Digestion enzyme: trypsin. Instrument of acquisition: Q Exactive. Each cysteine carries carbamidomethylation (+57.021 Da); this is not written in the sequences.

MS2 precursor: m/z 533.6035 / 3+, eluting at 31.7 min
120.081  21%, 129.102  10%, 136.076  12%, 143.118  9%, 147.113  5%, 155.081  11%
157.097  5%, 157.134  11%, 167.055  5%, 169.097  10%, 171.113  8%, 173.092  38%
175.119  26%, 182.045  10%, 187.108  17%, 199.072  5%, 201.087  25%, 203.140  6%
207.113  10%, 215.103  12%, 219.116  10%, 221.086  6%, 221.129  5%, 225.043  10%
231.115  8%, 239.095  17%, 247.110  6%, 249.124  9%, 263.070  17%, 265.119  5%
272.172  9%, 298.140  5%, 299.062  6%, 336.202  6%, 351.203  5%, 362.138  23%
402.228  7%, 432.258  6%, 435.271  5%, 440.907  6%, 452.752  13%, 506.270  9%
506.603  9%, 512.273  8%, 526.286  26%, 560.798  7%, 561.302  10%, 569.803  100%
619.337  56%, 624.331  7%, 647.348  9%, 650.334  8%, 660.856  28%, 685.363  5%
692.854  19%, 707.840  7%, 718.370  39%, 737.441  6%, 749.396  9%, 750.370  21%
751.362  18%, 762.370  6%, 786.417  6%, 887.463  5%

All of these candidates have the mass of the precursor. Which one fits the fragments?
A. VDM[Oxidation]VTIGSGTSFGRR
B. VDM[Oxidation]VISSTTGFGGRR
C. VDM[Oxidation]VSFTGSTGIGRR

Result: C, VDM[Oxidation]VSFTGSTGIGRR. Matching b and y ions: 7 for A, 7 for B and 10 for C.

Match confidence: 99%
Peak annotations:
120.081,immonium F
143.118,internal GI-CO
171.113,internal GI
175.119,y1
187.108,a2
215.103,b2
219.116,internal M[Oxidation]V-CO
221.129,internal FT-CO
231.115,internal FT-H2O
247.110,internal M[Oxidation]V
249.124,internal FT
263.070,internal DM[Oxidation]
298.140,b3-CH4SO
362.138,b3
402.228,y8^2
452.752,y9^2
512.273,precursor-CH4SO^3
526.286,y10^2
560.798,y11-H2O^2
561.302,y11-H2O^2 M+1
569.803,y11^2
619.337,y12^2
660.856,y13-CH4SO^2
692.854,y13^2
718.370,y14-CH4SO^2
750.370,y14^2
786.417,y8-NH3
887.463,y9-NH3